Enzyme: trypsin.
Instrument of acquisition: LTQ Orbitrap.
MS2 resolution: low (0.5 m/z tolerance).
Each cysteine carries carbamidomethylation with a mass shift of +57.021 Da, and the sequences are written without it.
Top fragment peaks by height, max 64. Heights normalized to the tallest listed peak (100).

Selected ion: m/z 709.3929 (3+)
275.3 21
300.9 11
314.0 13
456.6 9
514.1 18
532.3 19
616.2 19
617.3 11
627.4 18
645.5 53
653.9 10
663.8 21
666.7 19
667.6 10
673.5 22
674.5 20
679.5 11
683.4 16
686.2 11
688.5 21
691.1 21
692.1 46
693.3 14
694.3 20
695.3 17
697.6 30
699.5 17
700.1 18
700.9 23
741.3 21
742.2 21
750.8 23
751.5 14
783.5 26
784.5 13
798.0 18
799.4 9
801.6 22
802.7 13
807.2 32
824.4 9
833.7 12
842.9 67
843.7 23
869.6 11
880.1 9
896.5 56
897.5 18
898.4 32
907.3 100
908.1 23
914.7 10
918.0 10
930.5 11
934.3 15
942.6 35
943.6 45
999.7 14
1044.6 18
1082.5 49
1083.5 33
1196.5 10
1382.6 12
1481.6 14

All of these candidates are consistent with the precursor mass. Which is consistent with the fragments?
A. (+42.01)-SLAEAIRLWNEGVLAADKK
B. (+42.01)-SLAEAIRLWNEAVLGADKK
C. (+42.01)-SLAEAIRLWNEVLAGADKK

The answer is A. Matched b and y ions by option: 26 for A, 19 for B and 19 for C.

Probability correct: 99%
Peak assignments: y16++ at 907.3 | y15++ at 842.9 | b8+ at 896.5 | y6+ at 645.5 | b9+ at 1082.5 | b12++ at 692.1 | y17++ at 942.6 | b9+ isotope at 1083.5 | y14++ at 807.2 | b7+ at 783.5 | y13++ at 750.8 | y8+ at 801.6 | y2+ at 275.3 | y18+++ at 666.7 | y11++ at 616.2 | y5+ at 532.3 | y10+ at 1044.6 | b8+ isotope at 897.5 | b14++ or y14-H2O++ at 798.0 | b6+ at 627.4 | y8+ isotope at 802.7 | b15++ or y15-H2O++ at 833.7 | y9+ at 930.5